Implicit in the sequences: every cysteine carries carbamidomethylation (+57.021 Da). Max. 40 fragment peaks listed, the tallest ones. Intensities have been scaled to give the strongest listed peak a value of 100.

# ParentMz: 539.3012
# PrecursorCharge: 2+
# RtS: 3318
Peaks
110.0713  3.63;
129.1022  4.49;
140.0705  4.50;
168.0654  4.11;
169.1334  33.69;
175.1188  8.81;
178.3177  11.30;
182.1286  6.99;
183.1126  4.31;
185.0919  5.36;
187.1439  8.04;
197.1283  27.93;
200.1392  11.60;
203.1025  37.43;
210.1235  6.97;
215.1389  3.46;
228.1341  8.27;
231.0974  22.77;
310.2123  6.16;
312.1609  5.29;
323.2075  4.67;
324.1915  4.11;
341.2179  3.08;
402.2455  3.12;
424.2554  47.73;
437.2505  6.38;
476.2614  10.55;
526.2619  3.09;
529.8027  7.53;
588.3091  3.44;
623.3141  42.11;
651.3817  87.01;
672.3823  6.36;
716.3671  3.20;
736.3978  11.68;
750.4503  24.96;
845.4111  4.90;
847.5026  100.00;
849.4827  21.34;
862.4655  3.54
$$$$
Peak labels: 175.1188: y1 +R; 437.2505: y3 +YV; 651.3817: y5 +LT; 750.4503: y6 +V; 847.5026: y7 +P; 424.2554: y7^2+; 231.0974: b2 +TE; 203.1025: a2; 169.1334: internal PV-CO; 187.1439: internal LT-CO; 197.1283: internal PV; 215.1389: internal LT; 310.2123: internal PVL
Top candidate: TEPVLTYVR
Posterior probability: 0.99
Elemental formula: C49H80N12O15 | Monoisotopic mass: 1076.5866 Da | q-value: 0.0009 | Measured neutral mass: 1076.588 Da | Stretches of unproven order: T1-E2, L5-T6, Y7-V8

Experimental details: Experimental condition: organism: Homo sapiens; method: Orbitrap Fusion Lumos, trypsin digest, EThcD. Protein digestion was performed with trypsin. Ion dissociation was performed by HCD.